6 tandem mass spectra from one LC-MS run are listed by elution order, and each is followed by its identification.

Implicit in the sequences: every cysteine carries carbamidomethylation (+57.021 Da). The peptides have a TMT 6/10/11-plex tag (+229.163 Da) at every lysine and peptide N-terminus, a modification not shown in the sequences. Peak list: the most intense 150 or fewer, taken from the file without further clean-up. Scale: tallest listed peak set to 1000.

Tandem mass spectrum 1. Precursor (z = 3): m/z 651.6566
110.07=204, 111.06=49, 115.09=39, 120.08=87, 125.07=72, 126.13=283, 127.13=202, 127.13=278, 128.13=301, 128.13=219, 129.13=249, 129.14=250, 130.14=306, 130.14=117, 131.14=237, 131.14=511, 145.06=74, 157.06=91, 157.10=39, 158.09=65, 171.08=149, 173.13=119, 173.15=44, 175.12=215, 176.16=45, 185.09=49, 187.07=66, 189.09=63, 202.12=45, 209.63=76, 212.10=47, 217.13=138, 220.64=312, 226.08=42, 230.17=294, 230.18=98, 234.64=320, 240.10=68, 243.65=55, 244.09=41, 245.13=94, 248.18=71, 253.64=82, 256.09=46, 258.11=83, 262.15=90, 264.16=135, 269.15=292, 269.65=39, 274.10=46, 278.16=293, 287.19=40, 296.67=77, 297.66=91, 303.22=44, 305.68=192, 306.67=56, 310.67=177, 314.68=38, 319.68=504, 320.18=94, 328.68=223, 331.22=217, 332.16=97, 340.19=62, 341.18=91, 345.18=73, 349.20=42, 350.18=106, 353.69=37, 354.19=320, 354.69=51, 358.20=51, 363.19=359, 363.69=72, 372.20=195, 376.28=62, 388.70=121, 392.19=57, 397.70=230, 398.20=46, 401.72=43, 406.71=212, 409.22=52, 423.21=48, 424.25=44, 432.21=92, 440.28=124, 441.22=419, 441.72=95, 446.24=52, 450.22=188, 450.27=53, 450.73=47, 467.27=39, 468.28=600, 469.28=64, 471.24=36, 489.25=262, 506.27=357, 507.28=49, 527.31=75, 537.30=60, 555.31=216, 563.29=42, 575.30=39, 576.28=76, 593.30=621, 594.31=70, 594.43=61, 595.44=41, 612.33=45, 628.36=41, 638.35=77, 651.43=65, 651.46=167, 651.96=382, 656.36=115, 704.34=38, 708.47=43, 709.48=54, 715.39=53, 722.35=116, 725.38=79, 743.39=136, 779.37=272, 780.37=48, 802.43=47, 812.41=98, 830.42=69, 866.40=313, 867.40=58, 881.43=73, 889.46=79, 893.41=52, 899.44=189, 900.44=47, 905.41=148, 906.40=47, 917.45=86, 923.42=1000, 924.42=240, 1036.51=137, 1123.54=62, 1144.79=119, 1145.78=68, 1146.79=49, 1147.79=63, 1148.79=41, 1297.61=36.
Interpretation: THSTSSSLGSGESPFSR - 99%
Elemental formula: C78[13C]4H130N23[15N]O31; Share of listed intensity explained: 71%; Backbone bonds with an ion: 16 of 16; Taxon: Homo sapiens; Precursor neutral mass: 1951.948 Da
Fragment ions: y1 (175.12) | y2 (262.15) | y3 (409.22) | y4 (506.27) | y4^2 (253.64) | y5 (593.30) | y6 (722.35) | y7 (779.37) | y8 (866.40) | y9 (923.42) | y10 (1036.51) | y11 (1123.54) | y13 (1297.61) | b1 (331.22) | b2 (468.28) | b2^2 (234.64) | b3 (555.31) | b3^2 (278.16) | b4 (656.36) | b4^2 (328.68) | b5 (743.39) | b5^2 (372.20) | b6 (830.42) | b7 (917.45) | y1-NH3 (158.09) | y3-NH3 (392.19) | y4-NH3 (489.25) | y5-H2O (575.30) | y5-NH3 (576.28) | y6-H2O (704.34) | y9-H2O (905.41) | y9-NH3 (906.40) | b2-H2O (450.27) | b3-H2O (537.30) | b3-H2O^2 (269.15) | b4-H2O (638.35) | b4-H2O^2 (319.68) | b5-H2O (725.38) | b5-H2O^2 (363.19) | b6-H2O (812.41) | b6-H2O^2 (406.71) | b7-H2O (899.44) | b7-H2O^2 (450.22) | a1 (303.22) | a2 (440.28) | a3 (527.31) | a4 (628.36) | a5 (715.39) | a6 (802.43) | a7 (889.46) | internal GS (145.06) | internal SP-CO (157.10) | internal ST-H2O (171.08) | internal SP (185.09) | internal GE (187.07) | internal ST (189.09) | internal PF-CO (217.13) | internal PF (245.13) | internal SGE-H2O (256.09) | internal SGE (274.10) | internal SPF (332.16) | imm. H (110.07) | imm. F (120.08) | cleaved tag (230.17) | tag reporter (126.13) | tag reporter (127.13) | tag reporter (127.13) | tag reporter (128.13) | tag reporter (128.13) | tag reporter (129.13) | tag reporter (129.14) | tag reporter (130.14) | tag reporter (130.14) | tag reporter (131.14) | tag reporter (131.14) | b3-H2O^2 13C (269.65) | b4-H2O^2 13C (320.18) | b5-H2O^2 13C (363.69) | b7-H2O^2 13C (450.73) | b2 13C (469.28) | y4 13C (507.28) | y5 13C (594.31) | y7 13C (780.37) | y8 13C (867.40) | b7-H2O 13C (900.44) | y9 13C (924.42)

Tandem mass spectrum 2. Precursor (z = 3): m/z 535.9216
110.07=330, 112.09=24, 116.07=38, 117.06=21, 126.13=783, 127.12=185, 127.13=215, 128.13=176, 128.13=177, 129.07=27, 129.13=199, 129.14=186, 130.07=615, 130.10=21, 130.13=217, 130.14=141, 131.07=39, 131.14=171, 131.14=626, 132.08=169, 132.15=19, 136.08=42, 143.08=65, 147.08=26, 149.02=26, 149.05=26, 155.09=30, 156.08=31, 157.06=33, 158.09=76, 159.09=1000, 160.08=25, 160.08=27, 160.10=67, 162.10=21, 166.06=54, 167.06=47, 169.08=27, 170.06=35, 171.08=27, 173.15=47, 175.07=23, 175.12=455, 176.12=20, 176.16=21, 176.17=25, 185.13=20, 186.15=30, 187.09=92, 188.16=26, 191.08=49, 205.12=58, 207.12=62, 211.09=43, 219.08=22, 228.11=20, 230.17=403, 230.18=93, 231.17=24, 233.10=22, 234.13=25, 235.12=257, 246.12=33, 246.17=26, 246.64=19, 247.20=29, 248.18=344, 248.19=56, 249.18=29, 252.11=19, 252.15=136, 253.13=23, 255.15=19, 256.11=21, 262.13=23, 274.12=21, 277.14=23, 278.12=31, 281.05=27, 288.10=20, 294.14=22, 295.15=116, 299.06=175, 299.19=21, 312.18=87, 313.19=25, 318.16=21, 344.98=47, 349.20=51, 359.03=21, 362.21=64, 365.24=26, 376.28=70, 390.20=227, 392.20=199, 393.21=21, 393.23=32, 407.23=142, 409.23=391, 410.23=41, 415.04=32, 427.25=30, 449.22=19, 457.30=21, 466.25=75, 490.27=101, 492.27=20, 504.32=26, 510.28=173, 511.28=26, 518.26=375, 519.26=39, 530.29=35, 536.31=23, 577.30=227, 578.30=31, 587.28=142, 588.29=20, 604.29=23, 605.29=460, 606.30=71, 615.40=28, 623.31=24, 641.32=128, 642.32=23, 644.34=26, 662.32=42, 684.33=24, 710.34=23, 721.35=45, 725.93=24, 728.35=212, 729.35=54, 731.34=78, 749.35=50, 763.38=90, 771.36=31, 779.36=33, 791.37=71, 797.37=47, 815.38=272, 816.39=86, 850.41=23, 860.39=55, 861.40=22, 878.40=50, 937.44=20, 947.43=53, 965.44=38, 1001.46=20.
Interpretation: CQSWSSMTPHR - 99%
Elemental formula: C64[13C]4H105N20[15N]O20S2; Share of listed intensity explained: 72%; Backbone bonds with an ion: 10 of 10; Precursor neutral mass: 1604.743 Da
Fragment ions: y1 (175.12) | y2 (312.18) | y3 (409.23) | y3^2 (205.12) | y4 (510.28) | y5 (641.32) | y6 (728.35) | y7 (815.38) | y8 (1001.46) | b1 (390.20) | b2 (518.26) | b3 (605.29) | b4 (791.37) | b5 (878.40) | b6 (965.44) | y1-NH3 (158.09) | y2-NH3 (295.15) | y3-NH3 (392.20) | y4-H2O (492.27) | y4-H2O^2 (246.64) | y5-H2O (623.31) | y6-H2O (710.34) | y7-H2O (797.37) | b3-H2O (587.28) | b5-H2O (860.39) | b6-H2O (947.43) | a1 (362.21) | a2 (490.27) | a3 (577.30) | a4 (763.38) | a5 (850.41) | a6 (937.44) | internal SS-CO (147.08) | internal SS-H2O (157.06) | internal SS (175.07) | internal SM-CO (191.08) | internal PH-CO (207.12) | internal SM (219.08) | internal MT (233.10) | internal PH (235.12) | internal SW-CO (246.12) | internal SW-H2O (256.11) | internal SW (274.12) | imm. H (110.07) | imm. R-NH3 (112.09) | imm. W (159.09) | cleaved tag (230.17) | tag reporter (126.13) | tag reporter (127.12) | tag reporter (127.13) | tag reporter (128.13) | tag reporter (128.13) | tag reporter (129.13) | tag reporter (129.14) | tag reporter (130.13) | tag reporter (130.14) | tag reporter (131.14) | tag reporter (131.14) | tag reporter 13C (132.15) | imm. W 13C (160.10) | y1 13C (176.12) | cleaved tag 13C (231.17) | y3-NH3 13C (393.21) | y3 13C (410.23) | y4 13C (511.28) | b2 13C (519.26) | a3 13C (578.30) | b3-H2O 13C (588.29) | b3 13C (606.30) | y5 13C (642.32) | y6 13C (729.35) | y7 13C (816.39) | b5-H2O 13C (861.40)

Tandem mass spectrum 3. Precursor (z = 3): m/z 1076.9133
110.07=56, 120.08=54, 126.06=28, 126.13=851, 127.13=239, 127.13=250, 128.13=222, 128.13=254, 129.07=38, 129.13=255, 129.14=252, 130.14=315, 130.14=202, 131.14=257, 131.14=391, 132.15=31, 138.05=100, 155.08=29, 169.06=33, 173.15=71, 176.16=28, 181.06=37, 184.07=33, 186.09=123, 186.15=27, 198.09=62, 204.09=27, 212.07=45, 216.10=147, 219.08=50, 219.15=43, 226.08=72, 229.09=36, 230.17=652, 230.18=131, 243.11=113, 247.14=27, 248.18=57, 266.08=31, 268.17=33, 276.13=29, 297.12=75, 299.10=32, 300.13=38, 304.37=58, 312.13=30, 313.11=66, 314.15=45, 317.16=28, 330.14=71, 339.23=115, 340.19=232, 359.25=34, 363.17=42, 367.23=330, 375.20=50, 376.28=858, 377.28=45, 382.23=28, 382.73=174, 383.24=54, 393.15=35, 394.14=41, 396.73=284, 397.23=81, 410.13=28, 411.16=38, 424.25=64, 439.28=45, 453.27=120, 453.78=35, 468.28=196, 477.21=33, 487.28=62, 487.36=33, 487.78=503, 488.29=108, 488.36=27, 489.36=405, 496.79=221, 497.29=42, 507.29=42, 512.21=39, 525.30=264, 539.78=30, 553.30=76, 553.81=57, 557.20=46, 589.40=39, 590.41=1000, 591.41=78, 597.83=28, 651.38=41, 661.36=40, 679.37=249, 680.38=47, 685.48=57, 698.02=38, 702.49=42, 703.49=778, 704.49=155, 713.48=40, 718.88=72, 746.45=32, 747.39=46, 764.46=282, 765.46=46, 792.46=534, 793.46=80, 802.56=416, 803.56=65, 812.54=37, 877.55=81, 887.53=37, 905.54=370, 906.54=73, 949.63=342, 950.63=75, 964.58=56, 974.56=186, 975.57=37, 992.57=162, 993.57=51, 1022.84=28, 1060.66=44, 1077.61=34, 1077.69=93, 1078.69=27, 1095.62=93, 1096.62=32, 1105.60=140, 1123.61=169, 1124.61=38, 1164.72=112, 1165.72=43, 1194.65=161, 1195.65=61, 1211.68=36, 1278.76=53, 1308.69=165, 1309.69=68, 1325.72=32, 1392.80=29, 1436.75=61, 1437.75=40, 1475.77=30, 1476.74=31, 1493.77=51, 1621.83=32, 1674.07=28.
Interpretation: HTGPGLLSMANQGQNTNNSQFVITLK - 99%
Elemental formula: C134[13C]8H232N38[15N]2O43S; Share of listed intensity explained: 88%; Backbone bonds with an ion: 22 of 25; Taxon: Homo sapiens; Precursor neutral mass: 3227.718 Da
Fragment ions: y1 (376.28) | y2 (489.36) | y3 (590.41) | y4 (703.49) | y5 (802.56) | y6 (949.63) | y8 (1164.72) | y9 (1278.76) | y10 (1392.80) | b1 (367.23) | b2 (468.28) | b3 (525.30) | b5 (679.37) | b5^2 (340.19) | b6 (792.46) | b6^2 (396.73) | b7 (905.54) | b7^2 (453.27) | b8 (992.57) | b8^2 (496.79) | b9 (1123.61) | b10 (1194.65) | b10^2 (597.83) | b11 (1308.69) | b12 (1436.75) | b12^2 (718.88) | b13 (1493.77) | b13^2 (747.39) | b14 (1621.83) | y1-NH3 (359.25) | y4-H2O (685.48) | y7-NH3 (1060.66) | b3-H2O (507.29) | b5-H2O (661.36) | b7-H2O (887.53) | b8-H2O (974.56) | b8-H2O^2 (487.78) | b9-H2O (1105.60) | b9-H2O^2 (553.30) | b13-H2O (1475.77) | b13-NH3 (1476.74) | a1 (339.23) | a5 (651.38) | a6 (764.46) | a7 (877.55) | a8 (964.58) | a9 (1095.62) | internal GP (155.08) | internal AN (186.09) | internal NT-H2O (198.09) | internal NT (216.10) | internal SM (219.08) | internal FV-CO (219.15) | internal NN (229.09) | internal NQ (243.11) | internal FV (247.14) | internal PGL (268.17) | internal QF (276.13) | internal NQG (300.13) | internal NTN-H2O (312.13) | internal ANQ (314.15) | internal NTN (330.14) | internal SQF (363.17) | internal QFV (375.20) | internal NSQF (477.21) | internal QFVI (488.29) | imm. H (110.07) | imm. F (120.08) | cleaved tag (230.17) | tag reporter (126.13) | tag reporter (127.13) | tag reporter (127.13) | tag reporter (128.13) | tag reporter (128.13) | tag reporter (129.13) | tag reporter (129.14) | tag reporter (130.14) | tag reporter (130.14) | tag reporter (131.14) | tag reporter (131.14) | tag reporter 13C (132.15) | y1 13C (377.28) | b6^2 13C (397.23) | b7^2 13C (453.78) | b8^2 13C (497.29) | b9-H2O^2 13C (553.81) | y3 13C (591.41) | b5 13C (680.38) | y4 13C (704.49) | a6 13C (765.46) | b6 13C (793.46) | y5 13C (803.56) | b7 13C (906.54) | y6 13C (950.63) | b8-H2O 13C (975.57) | b8 13C (993.57) | a9 13C (1096.62) | b9 13C (1124.61) | y8 13C (1165.72) | b10 13C (1195.65) | b11 13C (1309.69) | b12 13C (1437.75)

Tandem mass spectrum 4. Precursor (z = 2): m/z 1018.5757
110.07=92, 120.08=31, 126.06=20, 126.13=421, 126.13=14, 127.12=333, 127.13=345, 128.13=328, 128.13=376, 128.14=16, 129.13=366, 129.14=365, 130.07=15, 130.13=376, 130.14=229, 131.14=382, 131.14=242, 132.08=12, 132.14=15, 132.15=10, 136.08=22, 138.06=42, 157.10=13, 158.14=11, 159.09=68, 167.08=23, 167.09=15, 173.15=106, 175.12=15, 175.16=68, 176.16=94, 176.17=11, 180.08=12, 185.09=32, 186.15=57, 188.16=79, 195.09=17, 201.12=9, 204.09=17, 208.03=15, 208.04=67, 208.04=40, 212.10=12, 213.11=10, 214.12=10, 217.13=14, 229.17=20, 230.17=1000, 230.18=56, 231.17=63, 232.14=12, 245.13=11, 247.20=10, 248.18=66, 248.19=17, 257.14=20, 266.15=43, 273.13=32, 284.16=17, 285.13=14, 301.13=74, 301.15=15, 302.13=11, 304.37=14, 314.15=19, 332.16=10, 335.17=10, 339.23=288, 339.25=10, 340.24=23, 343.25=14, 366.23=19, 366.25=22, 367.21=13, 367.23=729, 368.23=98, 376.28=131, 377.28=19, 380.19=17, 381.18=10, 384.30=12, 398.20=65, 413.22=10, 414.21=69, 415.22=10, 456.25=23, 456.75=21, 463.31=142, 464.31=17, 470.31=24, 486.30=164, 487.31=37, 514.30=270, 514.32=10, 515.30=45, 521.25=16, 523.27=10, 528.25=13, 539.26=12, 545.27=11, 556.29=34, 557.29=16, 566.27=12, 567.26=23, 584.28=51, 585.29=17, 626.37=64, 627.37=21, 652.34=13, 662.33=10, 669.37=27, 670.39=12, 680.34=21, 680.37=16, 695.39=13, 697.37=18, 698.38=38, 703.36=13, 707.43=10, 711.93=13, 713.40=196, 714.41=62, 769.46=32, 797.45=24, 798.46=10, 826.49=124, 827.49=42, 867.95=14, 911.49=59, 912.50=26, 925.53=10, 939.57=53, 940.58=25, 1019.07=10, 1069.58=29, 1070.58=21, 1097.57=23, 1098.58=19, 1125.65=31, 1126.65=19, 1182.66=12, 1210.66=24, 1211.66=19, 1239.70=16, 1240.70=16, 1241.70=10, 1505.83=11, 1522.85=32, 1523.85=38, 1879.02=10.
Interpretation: HFPSVNWLISYSK - 99%
Elemental formula: C92[13C]8H148N20[15N]2O23; Share of listed intensity explained: 86%; Backbone bonds with an ion: 11 of 12; Taxon: Homo sapiens; Precursor neutral mass: 2035.137 Da
Fragment ions: y1 (376.28) | y2 (463.31) | y3 (626.37) | y4 (713.40) | y5 (826.49) | y6 (939.57) | y7 (1125.65) | y8 (1239.70) | y11 (1522.85) | b1 (367.23) | b2 (514.30) | b4 (698.38) | b5 (797.45) | b6 (911.49) | b6^2 (456.25) | b7 (1097.57) | b8 (1210.66) | y4-H2O (695.39) | y11-NH3 (1505.83) | b4-H2O (680.37) | a1 (339.23) | a2 (486.30) | a4 (670.39) | a5 (769.46) | a7 (1069.58) | a8 (1182.66) | internal PS-CO (157.10) | internal PS-H2O (167.08) | internal PS (185.09) | internal IS (201.12) | internal VN (214.12) | internal FP-CO (217.13) | internal FP (245.13) | internal PSV-H2O (266.15) | internal NW-CO (273.13) | internal PSV (284.16) | internal NW (301.13) | internal SVN (301.15) | internal FPS-H2O (314.15) | internal FPS (332.16) | internal PSVN (398.20) | internal NWL (414.21) | internal PSVNW (584.28) | internal PSVNWL (697.37) | imm. H (110.07) | imm. F (120.08) | imm. Y (136.08) | imm. W (159.09) | cleaved tag (230.17) | tag reporter (126.13) | tag reporter (126.13) | tag reporter (127.12) | tag reporter (127.13) | tag reporter (128.13) | tag reporter (128.13) | tag reporter (128.14) | tag reporter (129.13) | tag reporter (129.14) | tag reporter (130.13) | tag reporter (130.14) | tag reporter (131.14) | tag reporter (131.14) | tag reporter 13C (132.14) | tag reporter 13C (132.15) | cleaved tag 13C (231.17) | internal NW 13C (302.13) | a1 13C (340.24) | b1 13C (368.23) | y1 13C (377.28) | internal NWL 13C (415.22) | b6^2 13C (456.75) | y2 13C (464.31) | a2 13C (487.31) | b2 13C (515.30) | internal PSVNW 13C (585.29) | y3 13C (627.37) | y4 13C (714.41) | b5 13C (798.46) | y5 13C (827.49) | b6 13C (912.50) | y6 13C (940.58) | a7 13C (1070.58) | b7 13C (1098.58) | y7 13C (1126.65) | b8 13C (1211.66) | y8 13C (1240.70) | y8 13C2 (1241.70) | y11 13C (1523.85)

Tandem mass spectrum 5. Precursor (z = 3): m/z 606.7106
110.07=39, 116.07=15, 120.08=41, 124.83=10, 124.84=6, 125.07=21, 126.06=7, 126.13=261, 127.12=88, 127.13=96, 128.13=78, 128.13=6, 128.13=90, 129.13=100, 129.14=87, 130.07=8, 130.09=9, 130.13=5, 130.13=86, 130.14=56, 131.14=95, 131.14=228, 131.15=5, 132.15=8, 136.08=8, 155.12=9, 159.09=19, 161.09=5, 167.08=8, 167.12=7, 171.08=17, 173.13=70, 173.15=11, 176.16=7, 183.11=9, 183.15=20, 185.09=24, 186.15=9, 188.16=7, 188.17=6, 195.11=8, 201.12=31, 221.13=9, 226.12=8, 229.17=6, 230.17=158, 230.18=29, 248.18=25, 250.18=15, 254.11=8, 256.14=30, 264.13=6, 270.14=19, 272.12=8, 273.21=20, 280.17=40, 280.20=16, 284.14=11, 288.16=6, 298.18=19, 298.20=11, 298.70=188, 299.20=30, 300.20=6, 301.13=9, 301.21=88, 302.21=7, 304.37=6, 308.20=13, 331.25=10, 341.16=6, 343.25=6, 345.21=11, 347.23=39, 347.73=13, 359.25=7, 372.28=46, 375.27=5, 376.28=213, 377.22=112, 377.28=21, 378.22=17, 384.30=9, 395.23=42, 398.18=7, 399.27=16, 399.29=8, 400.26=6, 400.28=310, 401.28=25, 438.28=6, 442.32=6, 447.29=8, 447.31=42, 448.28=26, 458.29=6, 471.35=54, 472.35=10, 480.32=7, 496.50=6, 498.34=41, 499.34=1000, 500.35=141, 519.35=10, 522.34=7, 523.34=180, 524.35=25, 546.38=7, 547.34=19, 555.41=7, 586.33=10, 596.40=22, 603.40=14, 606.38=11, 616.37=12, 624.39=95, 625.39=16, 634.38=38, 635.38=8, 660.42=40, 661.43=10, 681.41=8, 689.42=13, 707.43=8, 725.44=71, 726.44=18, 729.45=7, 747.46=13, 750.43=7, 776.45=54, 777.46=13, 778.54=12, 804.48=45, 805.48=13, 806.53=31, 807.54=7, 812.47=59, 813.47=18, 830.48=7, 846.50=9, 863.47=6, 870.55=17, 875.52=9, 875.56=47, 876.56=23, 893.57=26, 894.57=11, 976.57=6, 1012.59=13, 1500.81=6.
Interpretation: AVVPPISLSTTFK - 99%
Elemental formula: C80[13C]8H146N16[15N]2O22; Share of listed intensity explained: 74%; Backbone bonds with an ion: 11 of 12; Taxon: Homo sapiens; Precursor neutral mass: 1817.110 Da
Fragment ions: y1 (376.28) | y2 (523.34) | y3 (624.39) | y4 (725.44) | y5 (812.47) | y7 (1012.59) | b1 (301.21) | b2 (400.28) | b3 (499.34) | b4 (596.40) | b6 (806.53) | b7 (893.57) | y1-NH3 (359.25) | y3-H2O (606.38) | y4-H2O (707.43) | b7-H2O (875.56) | a1 (273.21) | a2 (372.28) | a3 (471.35) | a6 (778.54) | internal PP-CO (167.12) | internal IS-CO (173.13) | internal IS-H2O (183.11) | internal PP (195.11) | internal IS (201.12) | internal SLS-H2O (270.14) | internal PIS-H2O (280.17) | internal SLS (288.16) | internal PIS (298.18) | internal PPI (308.20) | internal PPIS (395.23) | imm. F (120.08) | cleaved tag (230.17) | tag reporter (126.13) | tag reporter (127.12) | tag reporter (127.13) | tag reporter (128.13) | tag reporter (128.13) | tag reporter (128.13) | tag reporter (129.13) | tag reporter (129.14) | tag reporter (130.13) | tag reporter (130.13) | tag reporter (130.14) | tag reporter (131.14) | tag reporter (131.14) | tag reporter (131.15) | tag reporter 13C (132.15) | b1 13C (302.21) | y1 13C (377.28) | b2 13C (401.28) | a3 13C (472.35) | b3 13C (500.35) | y2 13C (524.35) | y3 13C (625.39) | y4 13C (726.44) | b6 13C (807.54) | y5 13C (813.47) | b7-H2O 13C (876.56) | b7 13C (894.57)
Apparently also in the isolation window: AFVSLGAPWGGVAK, charge 3, m/z 606.70; its peaks: y2 (447.31) | b2 (448.28) | y3 (546.38) | b3 (547.34) | y4 (603.40) | b4 (634.38) | y5 (660.42) | b5 (747.46) | b6 (804.48) | y6 (846.50) | b7 (875.52)

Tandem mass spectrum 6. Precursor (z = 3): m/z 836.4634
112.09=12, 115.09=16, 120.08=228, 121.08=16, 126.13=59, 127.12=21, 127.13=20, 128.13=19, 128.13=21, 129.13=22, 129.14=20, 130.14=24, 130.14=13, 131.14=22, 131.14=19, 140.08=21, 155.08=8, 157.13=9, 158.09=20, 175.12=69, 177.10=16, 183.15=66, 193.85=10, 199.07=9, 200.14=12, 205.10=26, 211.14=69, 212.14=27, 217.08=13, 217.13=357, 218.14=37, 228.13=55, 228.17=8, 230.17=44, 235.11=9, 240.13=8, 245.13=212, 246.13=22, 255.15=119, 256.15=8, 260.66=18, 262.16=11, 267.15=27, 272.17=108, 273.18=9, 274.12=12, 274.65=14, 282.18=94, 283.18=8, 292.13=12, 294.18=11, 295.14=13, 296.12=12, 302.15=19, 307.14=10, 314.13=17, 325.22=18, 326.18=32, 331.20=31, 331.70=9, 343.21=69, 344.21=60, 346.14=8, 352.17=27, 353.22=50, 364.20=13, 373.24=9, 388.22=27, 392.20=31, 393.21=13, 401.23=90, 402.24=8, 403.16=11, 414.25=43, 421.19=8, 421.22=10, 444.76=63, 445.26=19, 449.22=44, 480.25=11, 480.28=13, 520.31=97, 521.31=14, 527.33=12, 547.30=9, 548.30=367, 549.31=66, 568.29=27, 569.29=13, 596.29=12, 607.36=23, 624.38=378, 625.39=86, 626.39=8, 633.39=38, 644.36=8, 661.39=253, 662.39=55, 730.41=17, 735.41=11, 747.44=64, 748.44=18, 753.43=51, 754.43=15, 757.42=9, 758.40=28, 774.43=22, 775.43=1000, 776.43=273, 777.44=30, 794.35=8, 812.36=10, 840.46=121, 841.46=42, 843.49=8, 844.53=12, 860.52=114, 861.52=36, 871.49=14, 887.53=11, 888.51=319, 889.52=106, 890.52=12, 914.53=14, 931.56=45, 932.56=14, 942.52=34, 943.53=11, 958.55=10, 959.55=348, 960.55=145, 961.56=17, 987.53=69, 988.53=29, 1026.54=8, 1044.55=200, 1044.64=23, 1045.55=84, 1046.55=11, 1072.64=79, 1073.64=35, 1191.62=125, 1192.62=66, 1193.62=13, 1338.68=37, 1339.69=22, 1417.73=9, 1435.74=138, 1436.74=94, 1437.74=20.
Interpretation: NGFLNLALPFFGFSEPLAAPR - 99%
Elemental formula: C118[13C]4H180N27[15N]O29; Share of listed intensity explained: 92%; Backbone bonds with an ion: 19 of 20; Taxon: Homo sapiens; Precursor neutral mass: 2506.368 Da
Fragment ions: y1 (175.12) | y2 (272.17) | y3 (343.21) | y4 (414.25) | y5 (527.33) | y6 (624.38) | y7 (753.43) | y8 (840.46) | y9 (987.53) | y10 (1044.55) | y11 (1191.62) | y12 (1338.68) | y13 (1435.74) | b2 (401.23) | b3 (548.30) | b4 (661.39) | b5 (775.43) | b6 (888.51) | b7 (959.55) | b8 (1072.64) | y1-NH3 (158.09) | y2-NH3 (255.15) | y3-NH3 (326.18) | y6-NH3 (607.36) | y7-H2O (735.41) | y10-H2O (1026.54) | y13-H2O (1417.73) | b4-NH3 (644.36) | b5-H2O (757.42) | b5-NH3 (758.40) | b6-NH3 (871.49) | b7-NH3 (942.52) | a2 (373.24) | a3 (520.31) | a4 (633.39) | a5 (747.44) | a6 (860.52) | a7 (931.56) | a8 (1044.64) | internal GF-CO (177.10) | internal LP-CO (183.15) | internal SE-H2O (199.07) | internal LN-CO (200.14) | internal GF (205.10) | internal LP (211.14) | internal SE (217.08) | internal PF-CO (217.13) | internal LN (228.13) | internal FS (235.11) | internal AAP (240.13) | internal PF (245.13) | internal FF-CO (267.15) | internal GFS-H2O (274.12) | internal ALP (282.18) | internal GFS (292.13) | internal FF (295.14) | internal SEP-H2O (296.12) | internal SEP (314.13) | internal FFG (352.17) | internal PLAA (353.22) | internal PFF (392.20) | internal PFFG (449.22) | internal PFFGF (596.29) | imm. R-NH3 (112.09) | imm. F (120.08) | cleaved tag (230.17) | tag reporter (126.13) | tag reporter (127.12) | tag reporter (127.13) | tag reporter (128.13) | tag reporter (128.13) | tag reporter (129.13) | tag reporter (129.14) | tag reporter (130.14) | tag reporter (130.14) | tag reporter (131.14) | tag reporter (131.14) | imm. F 13C (121.08) | internal PF-CO 13C (218.14) | internal PF 13C (246.13) | y2-NH3 13C (256.15) | y2 13C (273.18) | internal ALP 13C (283.18) | b2 13C (402.24) | a3 13C (521.31) | b3 13C (549.31) | y6 13C (625.39) | y6 13C2 (626.39) | b4 13C (662.39) | a5 13C (748.44) | y7 13C (754.43) | b5 13C (776.43) | b5 13C2 (777.44) | y8 13C (841.46) | a6 13C (861.52) | b6 13C (889.52) | b6 13C2 (890.52) | a7 13C (932.56) | b7-NH3 13C (943.53) | b7 13C (960.55) | b7 13C2 (961.56) | y9 13C (988.53) | y10 13C (1045.55) | y10 13C2 (1046.55) | b8 13C (1073.64) | y11 13C (1192.62) | y11 13C2 (1193.62) | y12 13C (1339.69) | y13 13C (1436.74) | y13 13C2 (1437.74)

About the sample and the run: The analysed material came from Homo sapiens. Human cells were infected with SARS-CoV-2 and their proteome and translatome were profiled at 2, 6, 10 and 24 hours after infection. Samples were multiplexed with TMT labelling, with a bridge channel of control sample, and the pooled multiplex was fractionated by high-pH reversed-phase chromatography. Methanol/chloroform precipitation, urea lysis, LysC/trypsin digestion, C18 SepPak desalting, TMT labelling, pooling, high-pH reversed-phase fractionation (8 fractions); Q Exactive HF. Recorded for this sample: run type: fraction series; material: cells; fraction: 8. The protease used was trypsin. Instrument: Q Exactive HF (fragmentation by HCD).